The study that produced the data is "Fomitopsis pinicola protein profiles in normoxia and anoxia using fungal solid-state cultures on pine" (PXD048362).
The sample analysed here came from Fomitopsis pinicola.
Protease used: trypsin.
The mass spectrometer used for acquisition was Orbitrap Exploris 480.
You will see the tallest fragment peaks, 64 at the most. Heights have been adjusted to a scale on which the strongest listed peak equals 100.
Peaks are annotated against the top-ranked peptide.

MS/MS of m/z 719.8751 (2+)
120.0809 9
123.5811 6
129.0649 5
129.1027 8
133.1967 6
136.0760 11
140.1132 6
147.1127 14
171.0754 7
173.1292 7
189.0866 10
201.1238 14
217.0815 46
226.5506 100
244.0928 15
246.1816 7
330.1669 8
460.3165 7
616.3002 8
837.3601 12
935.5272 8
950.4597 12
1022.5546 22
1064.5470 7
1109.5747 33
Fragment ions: {"147.1127": "y1", "246.1816": "y2", "460.3165": "y4", "935.5272": "y8", "1022.5546": "y9", "1109.5747": "y10", "217.0815": "b2", "330.1669": "b3", "129.1027": "y1-H2O", "189.0866": "a2"}
Candidates: {"TDISSSTTWTLVK": "very strong, 99%"}
Calculated monoisotopic mass: 1437.7351 Da; Intensity explained: 42%; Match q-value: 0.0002; Order not shown by the fragments: T1-D2, S6-W9, T10-L11